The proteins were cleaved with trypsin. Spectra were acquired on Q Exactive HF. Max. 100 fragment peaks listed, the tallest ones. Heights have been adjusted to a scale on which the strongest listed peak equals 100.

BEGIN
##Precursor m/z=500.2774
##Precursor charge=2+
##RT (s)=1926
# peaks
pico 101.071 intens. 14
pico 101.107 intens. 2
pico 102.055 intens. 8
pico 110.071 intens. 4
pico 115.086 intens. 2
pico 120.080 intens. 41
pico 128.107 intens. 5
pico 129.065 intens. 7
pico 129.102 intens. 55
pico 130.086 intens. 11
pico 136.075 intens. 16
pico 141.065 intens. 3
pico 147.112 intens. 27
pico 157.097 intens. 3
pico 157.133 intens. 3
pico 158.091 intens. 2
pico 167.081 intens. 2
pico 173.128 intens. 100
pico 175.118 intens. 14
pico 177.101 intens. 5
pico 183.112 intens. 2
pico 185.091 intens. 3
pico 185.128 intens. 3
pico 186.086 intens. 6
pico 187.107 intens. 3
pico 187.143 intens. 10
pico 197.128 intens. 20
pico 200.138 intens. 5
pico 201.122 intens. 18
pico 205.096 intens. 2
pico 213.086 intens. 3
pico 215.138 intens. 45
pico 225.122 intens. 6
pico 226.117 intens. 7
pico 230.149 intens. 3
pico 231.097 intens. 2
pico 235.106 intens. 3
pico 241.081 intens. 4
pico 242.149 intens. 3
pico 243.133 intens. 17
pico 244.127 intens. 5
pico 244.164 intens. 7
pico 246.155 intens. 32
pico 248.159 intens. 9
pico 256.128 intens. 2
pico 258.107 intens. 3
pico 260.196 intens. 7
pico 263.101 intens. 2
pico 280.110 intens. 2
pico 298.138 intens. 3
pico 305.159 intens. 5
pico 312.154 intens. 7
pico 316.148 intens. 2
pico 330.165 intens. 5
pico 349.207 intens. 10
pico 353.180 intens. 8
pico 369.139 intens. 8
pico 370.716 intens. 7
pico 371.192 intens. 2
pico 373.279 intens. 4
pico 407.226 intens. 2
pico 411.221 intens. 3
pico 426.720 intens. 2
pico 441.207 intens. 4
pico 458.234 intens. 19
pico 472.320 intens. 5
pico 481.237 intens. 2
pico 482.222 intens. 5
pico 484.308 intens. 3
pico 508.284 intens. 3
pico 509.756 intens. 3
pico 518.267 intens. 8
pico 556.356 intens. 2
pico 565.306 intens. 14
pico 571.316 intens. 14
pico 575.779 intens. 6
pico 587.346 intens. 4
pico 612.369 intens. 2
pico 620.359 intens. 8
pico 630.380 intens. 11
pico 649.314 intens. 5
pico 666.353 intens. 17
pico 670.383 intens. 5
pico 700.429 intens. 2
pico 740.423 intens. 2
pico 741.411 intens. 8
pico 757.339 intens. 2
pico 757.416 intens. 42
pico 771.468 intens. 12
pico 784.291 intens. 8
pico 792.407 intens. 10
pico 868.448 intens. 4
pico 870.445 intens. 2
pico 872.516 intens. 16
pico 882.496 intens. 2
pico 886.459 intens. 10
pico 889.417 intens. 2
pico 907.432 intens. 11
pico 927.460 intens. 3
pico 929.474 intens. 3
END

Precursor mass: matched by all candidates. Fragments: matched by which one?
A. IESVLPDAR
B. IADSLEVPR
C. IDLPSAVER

A.

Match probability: 99%
Fragment assignments: immonium E at 102.055, y1-NH3 at 158.091, y1 at 175.118, a2 at 215.138, b2-H2O at 225.122, b2 at 243.133, y2 at 246.155, int. ESV-H2O at 298.138, b3-H2O at 312.154, int. ESV at 316.148, b3 at 330.165, b4-H2O at 411.221, y4-NH3 at 441.207, y4 at 458.234, y5 at 571.316, y6 at 670.383, y7 at 757.416, y8-H2O at 868.448, y8 at 886.459